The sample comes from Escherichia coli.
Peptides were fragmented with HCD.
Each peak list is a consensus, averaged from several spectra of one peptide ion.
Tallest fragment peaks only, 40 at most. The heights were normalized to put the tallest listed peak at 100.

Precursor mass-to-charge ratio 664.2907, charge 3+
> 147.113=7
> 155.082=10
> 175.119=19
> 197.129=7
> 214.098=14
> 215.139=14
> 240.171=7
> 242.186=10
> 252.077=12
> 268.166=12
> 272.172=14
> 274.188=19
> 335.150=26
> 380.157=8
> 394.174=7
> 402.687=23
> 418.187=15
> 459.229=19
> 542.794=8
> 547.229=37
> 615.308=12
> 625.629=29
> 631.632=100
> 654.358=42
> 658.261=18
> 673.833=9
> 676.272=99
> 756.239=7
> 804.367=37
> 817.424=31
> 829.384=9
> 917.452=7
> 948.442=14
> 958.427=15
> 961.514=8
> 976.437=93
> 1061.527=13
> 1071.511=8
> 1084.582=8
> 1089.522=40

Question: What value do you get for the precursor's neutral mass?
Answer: Subtract 1.00728 from the m/z and multiply the result by 3: 1989.850 Da.

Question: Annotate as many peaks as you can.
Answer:
175.12,y1 +R
335.15,y2 +C[Carbamidomethyl]
976.44,b8
1089.52,b9 +L
673.83,b11++ +KE
418.19,y3-H3PO4
547.23,y4-H3PO4
676.27,y5-H3PO4
756.24,y5-H2O
804.37,y6-H3PO4
402.69,y6-H3PO4++
917.45,y7-H3PO4
459.23,y7-H3PO4++
829.38,b7-H2O
958.43,b8-H2O
1071.51,b9-H2O
215.14,a2
948.44,a8
1061.53,a9
631.63,precursor-H3PO4+++
242.19,LK internal

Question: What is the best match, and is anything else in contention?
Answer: ELDREFGELKEET[Phospho]C[Carbamidomethyl]R (almost certain)

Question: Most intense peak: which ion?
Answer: Peak at m/z 631.632, assigned precursor-H3PO4+++: the whole peptide after loss of phosphoric acid.